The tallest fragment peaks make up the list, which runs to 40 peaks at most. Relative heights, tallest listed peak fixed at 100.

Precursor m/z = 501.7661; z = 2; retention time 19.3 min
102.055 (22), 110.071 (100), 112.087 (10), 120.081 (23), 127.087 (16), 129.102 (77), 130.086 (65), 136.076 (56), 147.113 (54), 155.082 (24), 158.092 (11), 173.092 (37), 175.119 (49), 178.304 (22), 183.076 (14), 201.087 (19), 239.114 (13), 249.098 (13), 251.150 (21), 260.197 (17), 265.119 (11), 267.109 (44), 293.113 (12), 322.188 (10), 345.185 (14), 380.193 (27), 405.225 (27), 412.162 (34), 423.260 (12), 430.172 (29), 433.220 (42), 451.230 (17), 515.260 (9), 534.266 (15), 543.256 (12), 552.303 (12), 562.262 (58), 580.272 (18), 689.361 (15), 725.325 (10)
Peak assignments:
m/z 147.113: y_1
m/z 260.197: y_2
m/z 423.260: y_3
m/z 552.303: y_4
m/z 689.361: y_5
m/z 345.185: y_5(2+)
m/z 201.087: b_2
m/z 451.230: b_4
m/z 580.272: b_5
m/z 129.102: y_1-H2O
m/z 130.086: y_1-NH3
m/z 183.076: b_2-H2O
m/z 433.220: b_4-H2O
m/z 562.262: b_5-H2O
m/z 725.325: b_6-H2O
m/z 102.055: a_1
m/z 173.092: a_2
m/z 239.114: internal HE-CO
m/z 249.098: internal HE-H2O
m/z 251.150: internal LH
m/z 265.119: internal EY-CO
m/z 267.109: internal HE
m/z 293.113: internal EY
m/z 322.188: internal ALH
m/z 380.193: internal LHE
m/z 412.162: internal HEY-H2O
m/z 430.172: internal HEY
m/z 543.256: internal LHEY
m/z 110.071: immonium H
m/z 136.076: immonium Y
Peptide call: EALHEYLK (0.99)
PTMs: none | Molecular formula: C46H71N11O14 | Calculated mass: 1001.5182 Da | Precursor mass error: -0.5 ppm | Matched intensity: 81% | Bond coverage: 6 of 7 | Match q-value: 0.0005 | From protein: formyltetrahydrofolate dehydrogenase (O3P69_018098, A0AAW0THQ8) | Residues: 938-945 | Residues whose order the peaks leave open: E1-A2

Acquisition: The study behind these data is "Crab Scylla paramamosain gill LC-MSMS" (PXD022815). Sample origin: Scylla paramamosain. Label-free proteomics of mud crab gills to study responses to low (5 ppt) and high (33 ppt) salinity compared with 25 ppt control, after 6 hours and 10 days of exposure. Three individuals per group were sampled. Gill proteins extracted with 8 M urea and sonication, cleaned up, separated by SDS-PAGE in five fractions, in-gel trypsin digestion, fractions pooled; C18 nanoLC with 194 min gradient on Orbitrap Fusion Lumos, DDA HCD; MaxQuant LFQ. Peptides were generated by digestion with trypsin. Which instrument and fragmentation? Orbitrap Fusion Lumos and HCD.